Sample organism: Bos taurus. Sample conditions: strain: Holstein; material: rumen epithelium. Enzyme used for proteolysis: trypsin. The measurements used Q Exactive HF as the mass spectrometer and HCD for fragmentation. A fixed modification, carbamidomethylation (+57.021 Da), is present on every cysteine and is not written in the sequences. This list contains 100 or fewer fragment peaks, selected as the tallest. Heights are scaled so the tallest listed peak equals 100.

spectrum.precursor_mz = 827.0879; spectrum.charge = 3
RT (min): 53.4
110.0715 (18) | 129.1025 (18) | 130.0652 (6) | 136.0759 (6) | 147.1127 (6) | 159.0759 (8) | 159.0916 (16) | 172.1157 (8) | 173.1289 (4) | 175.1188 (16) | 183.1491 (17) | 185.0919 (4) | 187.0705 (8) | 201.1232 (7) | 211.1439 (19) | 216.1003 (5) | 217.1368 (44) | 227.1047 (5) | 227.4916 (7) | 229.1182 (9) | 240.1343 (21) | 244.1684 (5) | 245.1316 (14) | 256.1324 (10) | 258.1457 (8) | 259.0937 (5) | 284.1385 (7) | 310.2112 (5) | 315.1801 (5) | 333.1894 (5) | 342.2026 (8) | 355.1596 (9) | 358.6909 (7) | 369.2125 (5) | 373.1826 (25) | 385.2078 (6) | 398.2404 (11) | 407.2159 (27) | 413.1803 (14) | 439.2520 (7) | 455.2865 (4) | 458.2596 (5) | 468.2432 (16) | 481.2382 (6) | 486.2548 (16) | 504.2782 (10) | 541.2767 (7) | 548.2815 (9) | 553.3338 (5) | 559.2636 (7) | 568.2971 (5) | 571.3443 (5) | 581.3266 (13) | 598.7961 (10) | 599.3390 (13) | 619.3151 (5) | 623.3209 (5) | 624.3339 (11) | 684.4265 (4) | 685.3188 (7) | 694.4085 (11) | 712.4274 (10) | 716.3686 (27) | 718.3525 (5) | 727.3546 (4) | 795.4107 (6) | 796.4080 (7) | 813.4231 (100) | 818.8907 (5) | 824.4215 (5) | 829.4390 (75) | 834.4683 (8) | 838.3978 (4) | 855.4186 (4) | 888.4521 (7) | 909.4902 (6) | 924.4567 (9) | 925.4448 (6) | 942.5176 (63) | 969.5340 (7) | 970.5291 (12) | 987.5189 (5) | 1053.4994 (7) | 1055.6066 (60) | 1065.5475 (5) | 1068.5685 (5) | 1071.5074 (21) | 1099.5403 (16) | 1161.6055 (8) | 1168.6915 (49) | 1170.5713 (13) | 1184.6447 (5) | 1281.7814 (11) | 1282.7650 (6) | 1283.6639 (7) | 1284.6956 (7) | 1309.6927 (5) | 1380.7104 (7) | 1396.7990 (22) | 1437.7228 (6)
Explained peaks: y1 147.1127; y2 333.1894; y4 548.2815; y5 619.3151; y6 716.3686; y6(2+) 358.6909; y7 813.4231; y7(2+) 407.2159; y9 1071.5074; y10 1170.5713; y11 1283.6639; y12 1380.7104; b2 245.1316; b4 559.2636; b8 1099.5403; b9(2+) 598.7961; b10 1309.6927; y1-H2O 129.1025; y2-H2O 315.1801; y7-H2O 795.4107; y7-NH3 796.4080; y8-H2O 924.4567; y8-NH3 925.4448; y9-H2O 1053.4994; b8-H2O(2+) 541.2767; a2 217.1368; int(PLV) 310.2112; int(LVE) 342.2026; int(PWE) 413.1803; int(EPLV) 439.2520; int(PPASQ) 481.2382; int(PLVEE) 568.2971; int(PWEPL) 623.3209; immonium W 159.0916
Assignment: MIQWKPWEPLVEEPPASQWK
Confidence in the match: near certain, 99%
Modified residues: none
Chemical formula: C118H171N27O30S
Calculated monoisotopic mass: 2478.2406 Da
Precursor mass error: +0.5 ppm
Intensity explained: 37%
Cleavages seen: 12 of 19
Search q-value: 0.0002
Protein: NADH dehydrogenase [ubiquinone] 1 alpha subcomplex subunit 5 (NDUFA5, P23935)
Position in protein: 94-113
Organism: Bos taurus
Observed mass: 2478.242 Da
Order not shown by the fragments: M1-I2, Q3-W4, K5-E8, S17-Q18